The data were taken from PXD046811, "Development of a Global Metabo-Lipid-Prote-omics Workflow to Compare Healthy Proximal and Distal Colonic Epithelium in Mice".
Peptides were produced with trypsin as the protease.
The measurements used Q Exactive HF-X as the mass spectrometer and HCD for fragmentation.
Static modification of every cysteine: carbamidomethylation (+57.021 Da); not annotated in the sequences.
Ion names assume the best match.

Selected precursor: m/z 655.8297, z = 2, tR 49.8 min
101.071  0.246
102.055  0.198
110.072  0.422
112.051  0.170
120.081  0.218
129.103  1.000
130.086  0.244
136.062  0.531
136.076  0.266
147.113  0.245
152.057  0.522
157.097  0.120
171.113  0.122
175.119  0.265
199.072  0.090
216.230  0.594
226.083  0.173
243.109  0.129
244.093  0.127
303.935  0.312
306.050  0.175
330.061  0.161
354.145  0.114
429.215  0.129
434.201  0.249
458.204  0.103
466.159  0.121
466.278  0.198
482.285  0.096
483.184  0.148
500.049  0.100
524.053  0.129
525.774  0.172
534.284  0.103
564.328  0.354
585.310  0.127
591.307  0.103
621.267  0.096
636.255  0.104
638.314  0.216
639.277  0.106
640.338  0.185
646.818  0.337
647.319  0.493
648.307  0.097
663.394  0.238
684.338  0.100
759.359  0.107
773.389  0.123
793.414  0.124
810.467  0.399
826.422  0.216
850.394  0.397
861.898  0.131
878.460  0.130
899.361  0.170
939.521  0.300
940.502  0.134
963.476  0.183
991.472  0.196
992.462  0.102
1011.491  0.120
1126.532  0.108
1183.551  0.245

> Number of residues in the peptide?
The peptide is 10 residues long.

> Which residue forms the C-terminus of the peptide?
K, that is, lysine.

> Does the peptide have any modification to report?
Modifications to report: none.

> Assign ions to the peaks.
immonium Q	101.071
a1	102.055
immonium F	120.081
y1-H2O	129.103
y1-NH3	130.086
y1	147.113
b2-H2O	226.083
b2	244.093
b3-H2O	354.145
b4-H2O	483.184
y8-NH3²⁺	525.774
y8²⁺	534.284
y4	564.328
y9²⁺	591.307
precursor-H2O²⁺	646.818
precursor-NH3²⁺	647.319
y5	663.394
y6	810.467
y7	939.521

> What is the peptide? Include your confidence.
{"ENQEFVNFRK": 0.99}

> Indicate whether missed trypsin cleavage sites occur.
The enzyme failed to cut after R9, giving a count of 1.